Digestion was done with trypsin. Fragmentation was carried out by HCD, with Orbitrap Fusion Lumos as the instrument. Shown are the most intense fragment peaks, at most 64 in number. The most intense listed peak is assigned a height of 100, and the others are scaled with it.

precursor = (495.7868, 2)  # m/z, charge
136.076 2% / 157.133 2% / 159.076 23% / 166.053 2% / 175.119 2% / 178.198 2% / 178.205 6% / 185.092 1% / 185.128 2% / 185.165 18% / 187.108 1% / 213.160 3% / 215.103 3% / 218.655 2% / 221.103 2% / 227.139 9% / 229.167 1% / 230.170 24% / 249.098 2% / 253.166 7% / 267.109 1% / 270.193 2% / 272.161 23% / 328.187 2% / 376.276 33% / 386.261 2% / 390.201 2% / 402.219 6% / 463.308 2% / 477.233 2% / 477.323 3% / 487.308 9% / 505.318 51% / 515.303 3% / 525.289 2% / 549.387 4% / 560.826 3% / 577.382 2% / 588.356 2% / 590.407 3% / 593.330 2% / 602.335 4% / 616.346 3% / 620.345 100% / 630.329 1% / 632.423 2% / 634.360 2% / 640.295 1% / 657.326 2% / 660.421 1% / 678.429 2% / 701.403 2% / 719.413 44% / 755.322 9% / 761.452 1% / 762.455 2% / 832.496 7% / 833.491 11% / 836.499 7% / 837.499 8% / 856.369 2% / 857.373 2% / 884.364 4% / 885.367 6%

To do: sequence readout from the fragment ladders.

The precursor appears at m/z 495.7868 with charge 2+; its neutral mass is 989.559 Da.

y series, reading in from the C-terminus, initial value water plus a proton (19.018):
y1 376.276: +357.258 = K(+229.16)
y2 505.318: +129.042 = E
y3 620.345: +115.027 = D
y4 719.413: +99.068 = V
y5 832.496: +113.083 = L/I
The gap from the last y ion to the whole peptide (MH+) is 158.07, which corresponds to a gap (could be A + S, or G + T, in either order)

Starting from a proton (1.007), the b series reads from the N-terminus:
b2 159.076: +158.069 = a gap (could be A + S, or G + T, in either order)
b3 272.161: +113.085 = L/I

Partial sequence: <gap 158.069>LVDEK[+229.1629]. Read L as L or I.

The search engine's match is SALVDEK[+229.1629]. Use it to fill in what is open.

The gap of 158.069 is SA, calculated 158.069.
The whole peptide comes to 989.560 Da, against 989.559 measured.

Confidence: 98%
Labelled peaks:
- 157.133: int. AL-CO
- 159.076: b2+
- 185.128: int. AL
- 185.165: int. LV-CO
- 187.108: int. VD-CO
- 213.160: int. LV
- 215.103: int. VD
- 230.170: whole tag
- 272.161: b3+
- 328.187: int. LVD
- 376.276: y1+
- 487.308: y2-H2O+
- 505.318: y2+
- 602.335: y3-H2O+
- 620.345: y3+
- 701.403: y4-H2O+
- 719.413: y4+
- 832.496: y5+